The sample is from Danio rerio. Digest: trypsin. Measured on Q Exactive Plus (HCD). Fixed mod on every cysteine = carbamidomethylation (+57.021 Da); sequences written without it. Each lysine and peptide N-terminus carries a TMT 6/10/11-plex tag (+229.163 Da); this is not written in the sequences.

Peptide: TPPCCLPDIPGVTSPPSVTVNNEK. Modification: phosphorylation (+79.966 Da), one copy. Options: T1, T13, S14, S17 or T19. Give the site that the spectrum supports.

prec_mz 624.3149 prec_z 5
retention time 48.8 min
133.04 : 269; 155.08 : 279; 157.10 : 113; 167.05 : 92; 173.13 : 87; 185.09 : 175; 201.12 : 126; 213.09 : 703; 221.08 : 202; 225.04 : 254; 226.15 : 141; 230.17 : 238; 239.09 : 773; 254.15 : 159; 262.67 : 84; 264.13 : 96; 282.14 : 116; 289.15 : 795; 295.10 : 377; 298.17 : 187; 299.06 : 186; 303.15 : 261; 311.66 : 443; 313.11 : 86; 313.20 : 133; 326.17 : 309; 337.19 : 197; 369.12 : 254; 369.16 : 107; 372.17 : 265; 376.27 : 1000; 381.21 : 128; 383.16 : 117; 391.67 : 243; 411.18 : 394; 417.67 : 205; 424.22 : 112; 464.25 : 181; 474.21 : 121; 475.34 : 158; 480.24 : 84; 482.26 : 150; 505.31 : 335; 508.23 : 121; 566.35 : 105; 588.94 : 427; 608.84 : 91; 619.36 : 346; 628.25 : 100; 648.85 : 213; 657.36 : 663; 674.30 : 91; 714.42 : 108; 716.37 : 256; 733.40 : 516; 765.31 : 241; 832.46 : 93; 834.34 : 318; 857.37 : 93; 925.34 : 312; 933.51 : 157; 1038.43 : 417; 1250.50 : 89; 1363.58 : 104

The modification is assigned to T1: T[+79.9663]PPCCLPDIPGVTSPPSVTVNNEK. T1 accounts for b1 at 411.18, b5 at 925.34 and b6 at 1038.43, which T13 cannot do. The ions b1 at 411.18, b5 at 925.34 and b6 at 1038.43 fit T1 and not S14. For b1 at 411.18, y10++ at 657.36 and b6 at 1038.43, T1 gives a match and placement on S17 gives none.

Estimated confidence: very high
Assignments: 133.04 C(cam) immonium | 230.17 cleaved tag | 254.15 internal PGV | 264.13 internal SPP-H2O | 282.14 internal SPP | 326.17 internal LPD | 376.27 y1 | 381.21 internal PPSV | 411.18 b1 | 480.24 a2 | 482.26 internal PPSVT | 505.31 y2 | 508.23 b2 | 608.84 y9++ | 619.36 y3 | 628.25 internal PPCCL | 648.85 y10-NH3++ | 657.36 y10++ | 716.37 y4-NH3 | 733.40 y4 | 765.31 b4 | 832.46 y5 | 925.34 b5 | 933.51 y6 | 1038.43 b6 | 1250.50 b8 | 1363.58 b9